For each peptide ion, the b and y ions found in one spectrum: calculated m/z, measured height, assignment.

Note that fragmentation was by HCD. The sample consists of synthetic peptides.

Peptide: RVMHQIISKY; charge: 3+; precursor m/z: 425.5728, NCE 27
182.0812[3992] (y1)
199.1077[49] (y3^2)
255.6497[171] (y4^2)
256.1768[207] (b2)
262.6417[1626] (b4^2)
310.1761[1167] (y2)
312.1918[79] (y5^2)
326.6710[10000] (b5^2)
376.2211[187] (y6^2)
383.2130[4221] (b6^2)
387.2173[2485] (b3)
397.2082[2190] (y3)
439.7551[1082] (b7^2)
444.7505[216] (y7^2)
483.2711[877] (b8^2)
510.2922[1953] (y4)
524.2762[5718] (b4)
547.3186[529] (b9^2)
559.8050[27] (y9^2)
623.3763[1277] (y5)
652.3348[1108] (b5)
751.4349[290] (y6)
765.4188[659] (b6)
878.5029[654] (b7)
888.4938[35] (y7)
965.5349[278] (b8)

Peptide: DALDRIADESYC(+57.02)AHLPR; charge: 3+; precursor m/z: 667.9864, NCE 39
175.1190[5762] (y1)
187.0713[2278] (b2)
261.6610[2830] (y4^2)
272.1717[10000] (y2)
297.1795[363] (y5^2)
300.1554[905] (b3)
377.1949[1774] (y6^2)
385.2558[4824] (y3)
458.7265[539] (y7^2)
502.2426[411] (y8^2)
522.3147[5918] (y4)
571.2834[2942] (b5)
593.3518[7285] (y5)
684.3675[2393] (b6)
753.3824[8384] (y6)
755.4046[2266] (b7)
794.3884[448] (y13^2)
851.9019[548] (y14^2)
870.4316[8315] (b8)
908.4440[971] (y15^2)
916.4458[2339] (y7)
999.4742[3777] (b9)
1003.4778[1409] (y8)
1086.5062[2617] (b10)
1132.5204[428] (y9)
1249.5696[997] (b11)
1318.5845[739] (y11)
1409.6002[456] (b12)
1480.6373[423] (b13)

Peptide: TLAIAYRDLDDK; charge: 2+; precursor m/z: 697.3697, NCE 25
147.1128[7017] (y1)
215.1390[3967] (b2)
262.1397[10000] (y2)
286.1761[3762] (b3)
377.1667[956] (y3)
395.2345[2292] (b7^2)
399.2602[1094] (b4)
470.2973[539] (b5)
490.2508[2130] (y4)
554.7853[1733] (y9^2)
590.3038[4907] (y10^2)
646.8459[1048] (y11^2)
761.3788[771] (y6)
789.4617[374] (b7)
904.4887[2081] (b8)
924.4421[1711] (y7)
995.4792[5034] (y8)
1017.5728[651] (b9)
1108.5634[1862] (y9)
1132.5997[8359] (b10)
1179.6005[3738] (y10)

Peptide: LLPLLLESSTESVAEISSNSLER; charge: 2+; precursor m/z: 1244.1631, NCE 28
175.1190[1053] (y1)
227.1754[1072] (b2)
324.2282[4375] (b3)
437.3122[5088] (b4)
550.3963[5332] (b5)
618.3206[916] (y5)
663.4803[3604] (b6)
705.3526[2786] (y6)
792.3846[10000] (y7)
792.5229[2207] (b7)
879.5550[1292] (b8)
905.4687[3992] (y8)
966.5870[1093] (b9)
1034.5112[3254] (y9)
1105.5483[9009] (y10)
1131.0790[6533] (y21^2)
1204.6168[1704] (y11)
1291.6488[4043] (y12)
1420.6914[2499] (y13)
1521.7391[2795] (y14)
1608.7711[2729] (y15)
1695.8032[3970] (y16)
1824.8457[1576] (y17)
1937.9298[1078] (y18)

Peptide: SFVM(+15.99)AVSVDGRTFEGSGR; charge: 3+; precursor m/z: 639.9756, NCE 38
175.1190[1388] (y1)
232.1404[262] (y2)
235.1077[4951] (b2)
334.1761[1450] (b3)
376.1939[2305] (y4)
455.2305[162] (y8^2)
481.2115[363] (b4)
483.7412[10000] (y9^2)
505.2365[541] (y5)
541.2547[746] (y10^2)
552.2487[236] (b5)
590.7889[757] (y11^2)
634.3049[5386] (y12^2)
652.3049[795] (y6)
683.8391[3772] (y13^2)
719.3577[6743] (y14^2)
753.3526[1416] (y7)
792.8754[1039] (y15^2)
842.4096[302] (y16^2)

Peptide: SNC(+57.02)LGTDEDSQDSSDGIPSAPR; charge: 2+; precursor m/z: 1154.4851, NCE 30
175.1190[184] (y1)
202.0822[321] (b2)
272.1717[1294] (y2)
343.2088[501] (y3)
362.1129[1545] (b3)
430.2408[301] (y4)
475.1969[194] (b4)
527.2936[10000] (y5)
532.2184[111] (b5)
633.2661[79] (b6)
640.3777[211] (y6)
697.3992[1277] (y7)
748.2930[77] (b7)
812.4261[222] (y8)
877.3356[79] (b8)
899.4581[304] (y9)
973.9323[34] (y19^2)
986.4902[638] (y10)
992.3625[71] (b9)
1079.3947[48] (b10)
1101.5171[521] (y11)
1207.4531[38] (b11)
1229.5757[228] (y12)
1316.6077[580] (y13)
1322.4801[54] (b12)
1431.6346[464] (y14)
1560.6772[323] (y15)
1675.7042[300] (y16)
1776.7518[145] (y17)
1781.6766[34] (b17)
1833.7733[452] (y18)
1946.8574[93] (y19)